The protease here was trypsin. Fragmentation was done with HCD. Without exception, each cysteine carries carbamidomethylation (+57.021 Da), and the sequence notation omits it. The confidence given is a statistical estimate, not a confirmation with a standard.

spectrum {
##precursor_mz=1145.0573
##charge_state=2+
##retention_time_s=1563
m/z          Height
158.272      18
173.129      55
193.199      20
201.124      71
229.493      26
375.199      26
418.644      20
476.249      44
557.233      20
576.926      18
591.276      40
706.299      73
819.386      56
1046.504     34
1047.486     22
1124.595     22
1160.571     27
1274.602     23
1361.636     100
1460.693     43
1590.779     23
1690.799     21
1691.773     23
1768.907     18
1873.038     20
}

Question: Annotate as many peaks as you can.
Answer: y3 = 375.199, y4 = 476.249, y5 = 591.276, y6 = 706.299, y7 = 819.386, y9 = 1046.504, y10 = 1160.571, y11 = 1274.602, y12 = 1361.636, y13 = 1460.693, y15 = 1690.799, b2 = 201.124, a2 = 173.129

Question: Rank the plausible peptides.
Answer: TVIGNNTEVSNNNLLDDTNNK (firm)

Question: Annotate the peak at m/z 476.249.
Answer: The signal at m/z 476.249 is annotated y4: the last 4 residues (TNNK), charge 1+.

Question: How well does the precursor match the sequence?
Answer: Calculated m/z 1145.0513 implies an error of +5.2 ppm.